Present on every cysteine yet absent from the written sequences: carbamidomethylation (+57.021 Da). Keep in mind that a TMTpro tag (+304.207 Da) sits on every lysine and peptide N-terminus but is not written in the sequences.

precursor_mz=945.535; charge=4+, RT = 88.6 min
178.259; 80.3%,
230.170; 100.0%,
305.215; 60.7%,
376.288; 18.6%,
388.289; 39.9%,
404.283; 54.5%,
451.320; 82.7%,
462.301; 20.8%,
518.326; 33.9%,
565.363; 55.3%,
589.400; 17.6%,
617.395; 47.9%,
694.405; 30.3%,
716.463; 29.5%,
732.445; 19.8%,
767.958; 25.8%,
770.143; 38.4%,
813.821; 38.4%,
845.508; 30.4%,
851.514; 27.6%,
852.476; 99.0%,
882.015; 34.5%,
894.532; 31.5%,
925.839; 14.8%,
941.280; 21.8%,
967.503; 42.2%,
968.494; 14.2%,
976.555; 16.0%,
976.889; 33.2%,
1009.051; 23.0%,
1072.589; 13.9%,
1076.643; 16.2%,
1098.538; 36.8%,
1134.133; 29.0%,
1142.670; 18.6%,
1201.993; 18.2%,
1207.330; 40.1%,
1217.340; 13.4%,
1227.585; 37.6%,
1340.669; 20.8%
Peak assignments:
305.215,cleaved tag
376.288,a1
404.283,b1
451.320,y1
518.326,b2
565.363,y2
589.400,a3
617.395,b3
694.405,y3
716.463,b4
732.445,b11+++
767.958,b8++
770.143,b12+++
813.821,b13+++
845.508,b5
851.514,b14+++
852.476,y5
882.015,b10++
894.532,b15+++
941.280,prec-NH3++++
967.503,y6
976.555,b17+++
976.889,b17+++ M+1
1009.051,y12++
1098.538,y7
1227.585,y8
1340.669,y9
Putative peptide: VNVVEQEKIDKLMIEMDGTENK
Conf.: 0.99
Explained intensity: 71%
Cleavages seen: 17 of 21
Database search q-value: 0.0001
Order taken from the database: Q6-K8, I9-D10, G18-T19

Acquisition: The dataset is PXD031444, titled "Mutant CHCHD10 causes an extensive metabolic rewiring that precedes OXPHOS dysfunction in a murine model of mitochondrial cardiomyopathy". Sample organism: Mus musculus. Experimental condition: material: heart. The enzyme used for digestion was trypsin. The instrument in this experiment was Orbitrap Fusion Lumos; ions were fragmented by HCD.